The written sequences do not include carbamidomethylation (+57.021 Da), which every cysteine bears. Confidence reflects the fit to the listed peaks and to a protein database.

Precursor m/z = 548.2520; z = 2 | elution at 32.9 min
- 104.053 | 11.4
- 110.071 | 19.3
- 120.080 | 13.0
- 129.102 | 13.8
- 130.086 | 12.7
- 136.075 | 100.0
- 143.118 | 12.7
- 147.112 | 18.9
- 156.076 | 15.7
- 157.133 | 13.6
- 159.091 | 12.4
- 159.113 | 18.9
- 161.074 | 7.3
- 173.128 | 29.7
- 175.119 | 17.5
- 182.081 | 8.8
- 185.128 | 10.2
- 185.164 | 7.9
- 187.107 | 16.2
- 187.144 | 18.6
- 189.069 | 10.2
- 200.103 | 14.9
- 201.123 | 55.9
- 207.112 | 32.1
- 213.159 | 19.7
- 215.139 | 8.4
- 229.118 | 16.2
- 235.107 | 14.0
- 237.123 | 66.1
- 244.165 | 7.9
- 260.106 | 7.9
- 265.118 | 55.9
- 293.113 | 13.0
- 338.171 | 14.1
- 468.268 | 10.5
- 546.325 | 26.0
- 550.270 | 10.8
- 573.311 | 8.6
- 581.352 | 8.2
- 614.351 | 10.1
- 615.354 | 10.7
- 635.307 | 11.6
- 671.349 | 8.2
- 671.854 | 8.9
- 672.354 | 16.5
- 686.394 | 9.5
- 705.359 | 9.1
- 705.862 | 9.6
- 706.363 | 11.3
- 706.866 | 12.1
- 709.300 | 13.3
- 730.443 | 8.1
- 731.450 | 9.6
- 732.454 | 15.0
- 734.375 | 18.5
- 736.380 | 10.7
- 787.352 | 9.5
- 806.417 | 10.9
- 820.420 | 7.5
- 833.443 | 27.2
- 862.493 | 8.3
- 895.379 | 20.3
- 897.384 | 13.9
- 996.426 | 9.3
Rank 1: VTWCCELK [confident]
PTMs: only the fixed ones | Error: +0.5 ppm | Source protein: DNA ligase (ligA, Q8XBL5) | Residues: 108-115 | Species: Escherichia coli | Neutral mass: 1094.489 Da | Order taken from the database: C4-L7
Fragment matches: 201.123: b2; 173.128: a2; 895.379: y6; 147.112: y1; 129.102: y1-H2O; 709.300: y5; 130.086: y1-NH3; 159.091: immonium W; 996.426: y7

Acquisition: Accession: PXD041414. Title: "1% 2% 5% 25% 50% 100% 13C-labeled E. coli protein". The sample comes from Escherichia coli. Sample details: material: cells; medium: M9 minimal medium with glucose; extract: TCA-acetone protein extract, FASP tryptic digest; treatment: 13C-glucose labelling; dose: 5% 13C atom abundance. The proteins were cleaved with trypsin. These are HCD spectra acquired on Orbitrap Fusion.